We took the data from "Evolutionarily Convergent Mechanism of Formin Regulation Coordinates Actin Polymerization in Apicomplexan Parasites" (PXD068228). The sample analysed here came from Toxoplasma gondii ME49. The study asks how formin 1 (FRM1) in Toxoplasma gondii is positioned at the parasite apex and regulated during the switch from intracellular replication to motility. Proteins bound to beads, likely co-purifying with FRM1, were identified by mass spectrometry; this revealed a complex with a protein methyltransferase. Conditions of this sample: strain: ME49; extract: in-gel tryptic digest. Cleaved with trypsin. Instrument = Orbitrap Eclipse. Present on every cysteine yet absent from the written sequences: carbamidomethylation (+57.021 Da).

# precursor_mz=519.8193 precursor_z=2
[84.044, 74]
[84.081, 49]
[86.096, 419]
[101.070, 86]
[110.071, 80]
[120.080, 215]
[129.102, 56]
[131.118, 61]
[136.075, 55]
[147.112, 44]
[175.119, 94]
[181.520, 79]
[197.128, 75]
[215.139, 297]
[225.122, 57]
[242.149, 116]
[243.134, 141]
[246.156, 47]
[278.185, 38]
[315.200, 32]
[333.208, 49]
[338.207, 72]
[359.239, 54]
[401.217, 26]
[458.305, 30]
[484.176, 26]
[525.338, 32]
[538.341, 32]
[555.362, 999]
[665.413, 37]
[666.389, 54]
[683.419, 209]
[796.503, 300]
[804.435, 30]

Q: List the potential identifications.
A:
1. EILQPVLAR (99%)

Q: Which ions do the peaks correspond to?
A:
y1	175.119
y2	246.156
y3	359.239
y4	458.305
y5	555.362
y5++	278.185
y6	683.419
y7	796.503
b2	243.134
y6-NH3	666.389
b2-H2O	225.122
b3-H2O	338.207
a2	215.139
int(PV)	197.128
int(LQ)	242.149
Imm-E-H2O	84.044
Imm-L/I	86.096
Imm-Q	101.070